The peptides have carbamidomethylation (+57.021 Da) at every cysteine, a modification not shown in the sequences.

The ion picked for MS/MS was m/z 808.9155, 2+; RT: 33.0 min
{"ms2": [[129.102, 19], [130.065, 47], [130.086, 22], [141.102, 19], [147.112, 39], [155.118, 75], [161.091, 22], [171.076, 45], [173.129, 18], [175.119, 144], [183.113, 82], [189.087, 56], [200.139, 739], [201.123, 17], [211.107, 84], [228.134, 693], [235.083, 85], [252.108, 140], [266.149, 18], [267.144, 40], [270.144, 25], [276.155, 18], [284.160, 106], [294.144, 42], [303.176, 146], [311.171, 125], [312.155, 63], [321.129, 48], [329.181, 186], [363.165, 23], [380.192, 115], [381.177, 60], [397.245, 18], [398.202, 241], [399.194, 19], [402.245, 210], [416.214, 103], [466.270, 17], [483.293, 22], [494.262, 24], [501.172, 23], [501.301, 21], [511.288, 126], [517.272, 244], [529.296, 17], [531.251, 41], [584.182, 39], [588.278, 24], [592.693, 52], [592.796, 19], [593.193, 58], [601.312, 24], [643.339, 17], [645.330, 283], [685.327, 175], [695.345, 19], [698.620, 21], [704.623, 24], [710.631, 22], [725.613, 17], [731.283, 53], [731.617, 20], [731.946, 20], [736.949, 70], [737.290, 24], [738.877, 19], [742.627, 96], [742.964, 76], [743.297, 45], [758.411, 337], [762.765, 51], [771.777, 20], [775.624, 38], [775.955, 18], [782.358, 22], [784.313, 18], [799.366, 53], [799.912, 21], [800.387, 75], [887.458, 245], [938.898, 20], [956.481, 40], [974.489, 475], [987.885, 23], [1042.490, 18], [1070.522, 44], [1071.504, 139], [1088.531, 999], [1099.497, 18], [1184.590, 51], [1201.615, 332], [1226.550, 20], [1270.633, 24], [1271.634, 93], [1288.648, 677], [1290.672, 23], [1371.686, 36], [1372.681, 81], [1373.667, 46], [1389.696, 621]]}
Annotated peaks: 161.091 [internal-TS-28], 171.076 [internal-TS-18], 173.129 [internal-SL-28], 175.119 [y1], 183.113 [internal-SL-18], 189.087 [internal-TS], 200.139 [a2], 201.123 [internal-SL], 211.107 [b2-17], 228.134 [b2], 303.176 [y2], 311.171 [b3-18], 312.155 [b3-17], 329.181 [b3], 398.202 [b4-18], 402.245 [y3], 416.214 [b4], 501.301 [a5], 511.288 [b5-18], 517.272 [y4], 529.296 [b5], 592.796 [y10-17^2+], 601.312 [y10^2+], 643.339 [b6], 645.330 [y5], 695.345 [y12^2+], 758.411 [y6], 799.912 [precursor-18^2+], 887.458 [y7], 956.481 [y8-18], 974.489 [y8], 1070.522 [y9-18], 1071.504 [y9-17], 1088.531 [y9], 1184.590 [y10-17], 1201.615 [y10], 1270.633 [y11-18], 1288.648 [y11], 1371.686 [y12-18], 1389.696 [y12]
Candidate sequences:
* NLTSLNSELQDVQR (99%)
Molecular formula: C66H113N21O26 | Monoisotopic mass: 1615.8166 Da | Matched intensity: 75% | Bonds covered: 12 of 13 | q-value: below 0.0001 | Protein: Uncharacterized protein (NEZAVI_LOCUS2728, A0A9P0E8G3) | Residues: 134-147 | Taxon: Nezara viridula | Residues the ladder does not order: N1-L2

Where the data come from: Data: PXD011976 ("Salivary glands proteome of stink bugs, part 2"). In terms of species, the sample is from Nezara viridula. The sample: material: salivary glands; sex and stage: mature female; extract: soluble protein extract, trypsin digest. Digest: trypsin. The experiment used Q Exactive Plus as its mass spectrometer.